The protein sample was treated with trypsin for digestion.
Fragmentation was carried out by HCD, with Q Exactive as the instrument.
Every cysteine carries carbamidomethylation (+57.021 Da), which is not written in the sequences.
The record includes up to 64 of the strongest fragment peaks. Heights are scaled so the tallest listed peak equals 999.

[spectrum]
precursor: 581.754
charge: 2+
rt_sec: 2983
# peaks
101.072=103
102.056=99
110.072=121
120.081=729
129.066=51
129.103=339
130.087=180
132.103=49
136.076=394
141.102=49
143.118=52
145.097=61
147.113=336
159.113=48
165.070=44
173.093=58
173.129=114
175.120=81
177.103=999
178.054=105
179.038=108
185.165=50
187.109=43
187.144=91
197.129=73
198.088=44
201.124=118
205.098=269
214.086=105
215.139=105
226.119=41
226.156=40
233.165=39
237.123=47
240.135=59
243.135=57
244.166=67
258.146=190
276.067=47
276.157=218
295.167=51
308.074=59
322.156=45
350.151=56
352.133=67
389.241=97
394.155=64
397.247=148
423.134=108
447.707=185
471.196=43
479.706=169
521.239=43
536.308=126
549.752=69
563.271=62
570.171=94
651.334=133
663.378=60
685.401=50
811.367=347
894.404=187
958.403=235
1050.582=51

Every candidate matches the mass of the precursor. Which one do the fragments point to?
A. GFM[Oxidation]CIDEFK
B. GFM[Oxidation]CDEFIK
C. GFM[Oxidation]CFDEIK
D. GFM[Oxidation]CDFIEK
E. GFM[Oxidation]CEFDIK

D = GFM[Oxidation]CDFIEK. The counts of b and y ions that match are 7 for A, 8 for B, 8 for C, 10 for D and 7 for E.

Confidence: 99%
Peak labels: 102.056 imm E, 120.081 imm F, 129.103 y1-H2O, 130.087 y1-NH3, 147.113 y1, 177.103 a2, 205.098 b2, 215.139 internal IE-CO, 243.135 internal IE, 258.146 y2-H2O, 276.067 internal CD, 276.157 y2, 308.074 internal M[Oxidation]C, 352.133 b3, 389.241 y3, 423.134 internal CDF, 447.707 y7-CH4SO++, 471.196 y7-NH3++, 479.706 y7++, 536.308 y4, 549.752 p-CH4SO++, 570.171 internal FM[Oxidation]CD, 651.334 y5, 811.367 y6, 894.404 y7-CH4SO, 958.403 y7